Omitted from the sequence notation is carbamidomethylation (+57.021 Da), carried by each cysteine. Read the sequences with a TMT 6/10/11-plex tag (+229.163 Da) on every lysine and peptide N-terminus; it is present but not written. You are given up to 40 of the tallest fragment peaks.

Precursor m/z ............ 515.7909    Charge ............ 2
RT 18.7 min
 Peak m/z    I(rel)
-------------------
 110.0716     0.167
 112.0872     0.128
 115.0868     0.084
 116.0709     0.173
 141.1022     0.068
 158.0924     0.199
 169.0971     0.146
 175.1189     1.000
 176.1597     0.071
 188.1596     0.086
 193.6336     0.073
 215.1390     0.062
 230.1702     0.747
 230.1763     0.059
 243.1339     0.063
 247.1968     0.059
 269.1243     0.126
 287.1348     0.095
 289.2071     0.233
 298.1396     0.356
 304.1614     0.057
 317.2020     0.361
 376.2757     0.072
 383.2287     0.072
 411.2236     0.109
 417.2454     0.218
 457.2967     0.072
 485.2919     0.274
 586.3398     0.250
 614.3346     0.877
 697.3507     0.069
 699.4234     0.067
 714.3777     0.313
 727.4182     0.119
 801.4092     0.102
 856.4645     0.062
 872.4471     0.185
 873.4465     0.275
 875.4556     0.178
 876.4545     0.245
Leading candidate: SPAEIER
How sure: very strong, 99%
Mods: only the fixed ones | Molecular formula: C41[13C]4H76N11[15N]O15 | Calculated mass: 1029.5658 Da | Precursor error: +1.4 ppm | Intensity explained: 75% | Backbone bonds with an ion: 5 of 6 | Source protein: Xaa-Pro aminopeptidase 3 (XPNPEP3, Q9NQH7) | Location: 248-254 | Protein's organism: Homo sapiens | Residues whose order the peaks leave open: P2-A3
Ions assigned: immonium R-NH3 at 112.09; int. PA-CO at 141.10; y1-NH3 at 158.09; int. PA at 169.10; y1 at 175.12; int. EI-CO at 215.14; cleaved tag at 230.17; int. EI at 243.13; y2-NH3 at 287.13; a1 at 289.21; int. PAE at 298.14; y2 at 304.16; b1 at 317.20; int. PAEI at 411.22; y3 at 417.25; a3 at 457.30; b3 at 485.29; a4 at 586.34; b4 at 614.33; y6-NH3 at 697.35; a5 at 699.42; y6 at 714.38; b5 at 727.42; b6 at 856.46

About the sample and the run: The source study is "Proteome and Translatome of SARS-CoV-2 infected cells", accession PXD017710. Organism: Homo sapiens. The sample: run type: fraction series; material: cells; fraction: 1. Proteins were subjected to digestion with trypsin. Acquired on Q Exactive HF with HCD.